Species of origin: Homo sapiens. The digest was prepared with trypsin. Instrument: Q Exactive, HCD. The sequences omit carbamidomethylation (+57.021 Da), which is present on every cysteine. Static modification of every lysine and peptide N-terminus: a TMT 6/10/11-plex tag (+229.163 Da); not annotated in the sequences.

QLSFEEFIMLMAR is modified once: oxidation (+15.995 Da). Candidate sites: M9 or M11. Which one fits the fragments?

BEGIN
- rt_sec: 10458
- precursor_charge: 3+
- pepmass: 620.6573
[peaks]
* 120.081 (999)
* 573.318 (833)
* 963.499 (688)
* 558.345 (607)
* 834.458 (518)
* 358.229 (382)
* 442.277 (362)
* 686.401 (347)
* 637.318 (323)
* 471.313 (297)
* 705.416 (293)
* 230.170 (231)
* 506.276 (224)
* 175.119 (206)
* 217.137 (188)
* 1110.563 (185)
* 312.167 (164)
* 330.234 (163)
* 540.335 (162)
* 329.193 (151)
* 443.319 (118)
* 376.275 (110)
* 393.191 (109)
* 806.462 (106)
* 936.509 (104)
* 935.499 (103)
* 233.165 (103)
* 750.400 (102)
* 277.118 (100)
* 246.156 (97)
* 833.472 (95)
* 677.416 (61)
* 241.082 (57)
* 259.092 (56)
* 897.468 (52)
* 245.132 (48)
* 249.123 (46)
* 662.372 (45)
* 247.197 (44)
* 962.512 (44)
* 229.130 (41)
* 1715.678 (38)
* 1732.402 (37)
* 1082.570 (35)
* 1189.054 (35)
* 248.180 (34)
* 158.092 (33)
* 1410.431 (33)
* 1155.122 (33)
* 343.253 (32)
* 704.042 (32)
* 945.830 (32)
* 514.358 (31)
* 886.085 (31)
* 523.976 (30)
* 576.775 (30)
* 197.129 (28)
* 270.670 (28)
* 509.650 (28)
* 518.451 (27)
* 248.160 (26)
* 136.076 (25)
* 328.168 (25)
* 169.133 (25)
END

The answer is M11, corresponding to QLSFEEFIMLM(+15.99)AR. There is a fit between y3 at 393.191 and y4 at 506.276 and M11, and none between y3 at 393.191 and y4 at 506.276 and M9.

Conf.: 99%
Identified fragments:
120.081,imm(F)
158.092,y1-NH3
175.119,y1
229.130,y2-NH3
230.170,whole tag
241.082,internal EE-H2O
245.132,y4-NH3 2+
246.156,y2
249.123,internal FE-CO
259.092,internal EE
277.118,internal FE
329.193,y3-CH4SO
330.234,a1
358.229,b1
393.191,y3
442.277,y4-CH4SO
443.319,a2
471.313,b2
506.276,y4
540.335,b3-H2O
558.345,b3
573.318,y5-CH4SO
637.318,y5
677.416,a4
686.401,y6-CH4SO
705.416,b4
750.400,y6
806.462,a5
833.472,y7-CH4SO
834.458,b5
897.468,y7
935.499,a6
936.509,a6 13C
962.512,y8-CH4SO
963.499,b6
1082.570,a7
1110.563,b7